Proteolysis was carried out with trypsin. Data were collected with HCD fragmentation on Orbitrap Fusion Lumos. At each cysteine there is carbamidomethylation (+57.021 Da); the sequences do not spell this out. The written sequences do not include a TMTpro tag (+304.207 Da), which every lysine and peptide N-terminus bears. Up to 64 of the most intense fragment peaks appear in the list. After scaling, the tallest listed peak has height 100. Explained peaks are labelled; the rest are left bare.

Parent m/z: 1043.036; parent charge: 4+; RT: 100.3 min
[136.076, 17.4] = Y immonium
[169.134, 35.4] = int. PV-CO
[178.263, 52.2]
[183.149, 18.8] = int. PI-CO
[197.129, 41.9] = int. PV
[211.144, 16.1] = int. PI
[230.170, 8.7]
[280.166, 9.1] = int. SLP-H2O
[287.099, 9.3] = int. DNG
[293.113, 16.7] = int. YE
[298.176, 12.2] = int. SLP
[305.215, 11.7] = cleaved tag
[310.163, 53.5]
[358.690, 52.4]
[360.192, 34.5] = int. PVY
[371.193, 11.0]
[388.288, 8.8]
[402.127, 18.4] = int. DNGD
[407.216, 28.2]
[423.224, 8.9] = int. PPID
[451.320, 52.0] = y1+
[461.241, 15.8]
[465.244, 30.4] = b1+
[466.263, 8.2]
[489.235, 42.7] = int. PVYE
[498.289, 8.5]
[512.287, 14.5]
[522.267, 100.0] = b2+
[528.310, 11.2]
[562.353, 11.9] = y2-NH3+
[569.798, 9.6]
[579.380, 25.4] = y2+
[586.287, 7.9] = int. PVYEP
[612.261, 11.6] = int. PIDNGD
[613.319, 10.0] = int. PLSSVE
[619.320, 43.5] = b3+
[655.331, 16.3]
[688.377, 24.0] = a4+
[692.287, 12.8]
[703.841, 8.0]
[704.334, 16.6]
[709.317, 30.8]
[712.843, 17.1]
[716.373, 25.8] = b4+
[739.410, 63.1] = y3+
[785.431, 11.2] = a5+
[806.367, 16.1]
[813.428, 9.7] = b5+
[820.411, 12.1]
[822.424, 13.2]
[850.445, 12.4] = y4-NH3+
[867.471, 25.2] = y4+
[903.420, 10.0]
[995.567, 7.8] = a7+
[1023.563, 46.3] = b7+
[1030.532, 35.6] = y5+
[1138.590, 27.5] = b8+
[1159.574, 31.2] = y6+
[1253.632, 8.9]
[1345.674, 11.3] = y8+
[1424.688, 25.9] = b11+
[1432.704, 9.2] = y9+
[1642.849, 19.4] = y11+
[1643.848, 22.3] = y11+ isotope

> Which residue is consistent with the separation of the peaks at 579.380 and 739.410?
Observed difference: 160.030. Matching residue: cysteine (C) with carbamidomethylation. Residue mass: 160.031.

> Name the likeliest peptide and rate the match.
- CGPPPPIDNGDITSLSLPVYEPLSSVEYQCQK | 99%

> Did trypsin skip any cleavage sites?
No missed cleavages.